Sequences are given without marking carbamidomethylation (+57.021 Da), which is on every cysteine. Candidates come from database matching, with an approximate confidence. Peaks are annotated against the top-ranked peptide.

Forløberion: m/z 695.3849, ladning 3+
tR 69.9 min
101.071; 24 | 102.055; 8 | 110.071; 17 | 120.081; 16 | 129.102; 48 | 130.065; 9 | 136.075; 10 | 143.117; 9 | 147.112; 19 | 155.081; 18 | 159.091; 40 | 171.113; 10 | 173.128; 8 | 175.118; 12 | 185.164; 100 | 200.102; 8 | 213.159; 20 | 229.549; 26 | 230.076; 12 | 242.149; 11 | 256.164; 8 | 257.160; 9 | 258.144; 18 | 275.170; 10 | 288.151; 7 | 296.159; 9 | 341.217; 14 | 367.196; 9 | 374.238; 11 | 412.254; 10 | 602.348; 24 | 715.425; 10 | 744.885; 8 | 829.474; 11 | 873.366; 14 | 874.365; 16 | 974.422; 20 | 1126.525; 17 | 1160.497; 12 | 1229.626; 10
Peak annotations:
| m/z | ion |
|---|---|
| 147.112 | y1 +K |
| 275.170 | y2 +Q |
| 374.238 | y3 +V |
| 602.348 | y5 +EV |
| 715.425 | y6 +I |
| 829.474 | y7 +N |
| 1229.626 | y11 |
| 744.885 | y13(2+) +MK |
| 213.159 | b2 +VI |
| 341.217 | b3 +Q |
| 412.254 | b4 +A |
| 129.102 | y1-H2O |
| 257.160 | y2-H2O |
| 258.144 | y2-NH3 |
| 185.164 | a2 |
| 256.164 | internal ALA |
| 101.071 | imm Q |
| 102.055 | imm E |
Leading candidate: VIQALAMKGDVENIEVVQK
Assignment confidence: almost certain
Modifications: none; Chemical formula: C91H158N24O29S; Precursor mass error: -0.9 ppm; Explained intensity: 54%; Bond coverage: 11 of 18; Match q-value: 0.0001; Source protein: Leucine-rich PPR motif-containing protein, mitochondrial (LRPPRC, P42704); Neutral mass: 2083.133 Da

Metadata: The biological source of the sample is Homo sapiens. Sample details: strain: HEK293T; material: cells, streptavidin pull-down of biotinylated proteins; treatment: biotin; dose: 500 µM biotin; time: 0.5 h biotin labelling; medium: DMEM with 10% fetal bovine serum. Digested with trypsin. For these measurements the instrument was LTQ Orbitrap Velos and fragmentation was done by HCD.